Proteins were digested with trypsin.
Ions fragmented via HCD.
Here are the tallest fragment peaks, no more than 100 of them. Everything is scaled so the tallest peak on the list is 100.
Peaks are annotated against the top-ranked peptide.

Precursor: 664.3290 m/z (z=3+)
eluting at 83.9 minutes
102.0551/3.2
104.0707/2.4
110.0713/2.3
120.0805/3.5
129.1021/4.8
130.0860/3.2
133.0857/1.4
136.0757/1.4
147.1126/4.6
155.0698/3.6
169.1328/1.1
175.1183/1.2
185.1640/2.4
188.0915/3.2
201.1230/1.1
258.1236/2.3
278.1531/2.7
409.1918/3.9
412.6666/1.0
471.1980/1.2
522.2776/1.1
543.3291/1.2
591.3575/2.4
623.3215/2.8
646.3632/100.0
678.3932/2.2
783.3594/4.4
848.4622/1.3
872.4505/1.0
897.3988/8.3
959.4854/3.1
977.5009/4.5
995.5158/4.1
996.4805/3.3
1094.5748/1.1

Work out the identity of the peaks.
102.0551 (immonium E), 110.0713 (immonium H), 129.1021 (y1-H2O), 130.0860 (y1-NH3), 147.1126 (y1), 185.1640 (a2), 278.1531 (y2), 409.1918 (y3), 522.2776 (y4), 591.3575 (b5), 623.3215 (y5), 678.3932 (b6), 783.3594 (y6), 848.4622 (b8-H2O), 897.3988 (y7), 977.5009 (b9-H2O), 995.5158 (b9), 996.4805 (y8), 1094.5748 (b10)

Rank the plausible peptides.
- VLQHLSTSEVNC(cam)TIMMK 99%

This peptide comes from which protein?
Cilia- and flagella-associated protein 69 (CFAP69, A5D8W1), residues 220 to 236.

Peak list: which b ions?
b5, b6, b9 and b10.

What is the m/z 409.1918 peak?
At m/z 409.1918 the ion is y3, which denotes the last 3 residues (MMK), charge 1+.